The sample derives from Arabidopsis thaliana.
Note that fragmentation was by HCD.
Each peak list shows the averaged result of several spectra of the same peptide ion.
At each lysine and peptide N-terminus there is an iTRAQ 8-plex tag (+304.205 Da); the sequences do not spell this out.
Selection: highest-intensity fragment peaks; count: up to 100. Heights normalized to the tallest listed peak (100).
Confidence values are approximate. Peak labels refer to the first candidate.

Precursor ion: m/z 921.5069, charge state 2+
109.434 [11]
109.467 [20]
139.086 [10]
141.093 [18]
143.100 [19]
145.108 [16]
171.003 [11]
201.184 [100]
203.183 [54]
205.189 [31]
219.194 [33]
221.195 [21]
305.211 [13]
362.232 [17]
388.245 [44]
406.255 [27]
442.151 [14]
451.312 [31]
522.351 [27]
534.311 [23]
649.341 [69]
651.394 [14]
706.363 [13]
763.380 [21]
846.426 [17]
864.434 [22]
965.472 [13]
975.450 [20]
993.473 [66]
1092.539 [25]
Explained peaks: y1 +K (451.31), y2 +A (522.35), y3 +E (651.39), b1 +T (406.26), b2 +Q (534.31), b3 +D (649.34), b4 +G (706.36), b5 +G (763.38), b6 +T (864.43), b7 +E (993.47), b8 +V (1092.54), b6-18 (846.43), b7-18 (975.45), a7 (965.47), tag ion (305.21)
Likeliest peptide: TQDGGTEVVEAK 99%
Modifications: only the fixed ones; Calculated mass: 1840.9992 Da; Intensity explained: 49%; Backbone bonds with an ion: 11 of 11